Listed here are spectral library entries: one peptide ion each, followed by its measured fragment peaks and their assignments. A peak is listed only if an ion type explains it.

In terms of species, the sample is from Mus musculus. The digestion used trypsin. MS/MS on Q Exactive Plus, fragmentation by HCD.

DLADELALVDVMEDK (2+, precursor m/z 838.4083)
129.102   101 y1-18
147.112   109 y1
185.128   81 internal-LA
187.071   134 internal-AD
201.123   999 a2
229.117   686 b2
243.132   114 internal-EL
245.075   165 internal-DE
262.139   211 y2
300.154   258 b3
314.171   107 internal-ELA
316.112   193 internal-ADE
328.186   101 internal-LVD
358.161   152 internal-DEL
373.172   131 y3-18
391.181   154 y3
399.219   98 internal-ALVD
415.181   158 b4
429.197   177 internal-LADE
522.221   407 y4
544.222   207 b5
621.288   312 y5
657.306   90 b6
728.343   118 b7
736.316   455 y6
835.383   422 y7
948.468   506 y8
1019.504   730 y9
1132.588   281 y10
1261.635   117 y11
1376.657   192 y12
1447.692   89 y13
Estimated confidence: 99%